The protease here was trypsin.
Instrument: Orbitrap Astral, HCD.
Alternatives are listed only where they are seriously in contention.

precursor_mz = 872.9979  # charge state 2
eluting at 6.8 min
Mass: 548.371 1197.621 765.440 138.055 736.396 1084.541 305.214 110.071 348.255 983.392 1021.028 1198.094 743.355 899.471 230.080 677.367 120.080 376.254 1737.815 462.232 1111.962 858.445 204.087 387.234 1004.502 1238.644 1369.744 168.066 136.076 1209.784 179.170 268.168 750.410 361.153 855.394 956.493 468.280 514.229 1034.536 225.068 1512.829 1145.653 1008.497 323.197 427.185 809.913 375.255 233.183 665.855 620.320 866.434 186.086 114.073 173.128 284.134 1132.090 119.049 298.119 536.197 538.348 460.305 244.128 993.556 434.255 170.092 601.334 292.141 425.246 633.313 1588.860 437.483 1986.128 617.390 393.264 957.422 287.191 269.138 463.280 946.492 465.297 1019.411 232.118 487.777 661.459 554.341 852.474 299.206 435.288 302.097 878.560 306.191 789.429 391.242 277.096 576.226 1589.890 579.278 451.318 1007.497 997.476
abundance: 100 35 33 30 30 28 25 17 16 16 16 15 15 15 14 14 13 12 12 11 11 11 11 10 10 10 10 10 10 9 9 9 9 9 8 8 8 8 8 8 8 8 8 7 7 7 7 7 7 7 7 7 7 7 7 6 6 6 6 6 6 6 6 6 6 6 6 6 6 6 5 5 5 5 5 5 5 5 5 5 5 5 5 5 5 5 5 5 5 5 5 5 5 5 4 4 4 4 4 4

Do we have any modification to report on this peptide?
Yes, modified as follows: a TMTpro tag on the N-terminus, carbamidomethylation on C3 and a TMTpro tag on K10.

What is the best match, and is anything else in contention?
[TMTpro]-ASC[Carbamidomethyl]LYGQLPK[TMTpro]
Conf.: 99%
Next best: -

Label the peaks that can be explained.
451.32	y1
548.37	y2
661.46	y3
1369.74	y9
376.25	b1
463.28	b2
736.40	b4
899.47	b5
956.49	b6
1084.54	b7
1197.62	b8
348.26	a1
435.29	a2
361.15	SC[Carbamidomethyl]L internal
462.23	LYGQ internal
136.08	imm(Y)
305.21	cleaved tag

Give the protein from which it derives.
Glutathione S-transferase P (GSTP1, P09211), residues 46 to 55.

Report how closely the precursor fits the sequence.
From the calculated m/z, 872.9992, an error of -1.5 ppm follows.

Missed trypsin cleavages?
Missed cleavages: none.

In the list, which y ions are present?
y1, y2, y3 and y9.